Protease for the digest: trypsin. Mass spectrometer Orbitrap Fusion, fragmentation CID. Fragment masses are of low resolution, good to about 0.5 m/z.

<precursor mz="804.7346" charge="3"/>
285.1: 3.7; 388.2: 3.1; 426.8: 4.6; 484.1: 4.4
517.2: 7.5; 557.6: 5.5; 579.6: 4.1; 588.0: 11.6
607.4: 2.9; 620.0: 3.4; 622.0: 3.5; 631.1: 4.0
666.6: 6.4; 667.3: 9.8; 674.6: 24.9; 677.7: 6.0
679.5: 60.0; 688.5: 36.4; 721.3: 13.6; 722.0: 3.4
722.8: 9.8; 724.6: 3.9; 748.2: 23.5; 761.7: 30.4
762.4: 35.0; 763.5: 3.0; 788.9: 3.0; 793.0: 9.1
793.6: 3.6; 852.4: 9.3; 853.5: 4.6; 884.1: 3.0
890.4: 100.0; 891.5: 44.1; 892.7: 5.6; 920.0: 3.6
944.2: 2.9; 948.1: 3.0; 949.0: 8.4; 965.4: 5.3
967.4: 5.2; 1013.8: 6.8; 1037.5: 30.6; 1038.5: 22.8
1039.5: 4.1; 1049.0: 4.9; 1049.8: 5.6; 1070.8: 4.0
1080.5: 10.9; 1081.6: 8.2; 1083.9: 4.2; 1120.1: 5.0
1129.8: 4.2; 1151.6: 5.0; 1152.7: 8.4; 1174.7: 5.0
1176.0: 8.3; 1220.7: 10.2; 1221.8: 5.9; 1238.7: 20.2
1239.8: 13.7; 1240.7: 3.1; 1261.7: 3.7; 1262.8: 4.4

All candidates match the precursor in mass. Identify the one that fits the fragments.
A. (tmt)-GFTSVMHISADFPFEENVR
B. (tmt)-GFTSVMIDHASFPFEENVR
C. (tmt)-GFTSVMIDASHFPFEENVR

Answer: C
b and y ions with a match: 14 for A, 16 for B and 22 for C.

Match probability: 0.99
Labelled peaks: 388.2 y3, 890.4 y7, 1037.5 y8, 588.0 y9^2, 667.3 y11^2, 721.3 b5, 852.4 b6, 965.4 b7, 1080.5 b8, 1151.6 b9, 1238.7 b10, 620.0 b10^2, 688.5 b11^2, 761.7 b12^2, 884.1 b14^2, 679.5 b11-H2O^2, 853.5 b6 13C, 891.5 y7 13C, 1038.5 y8 13C, 1081.6 b8 13C, 1239.8 b10 13C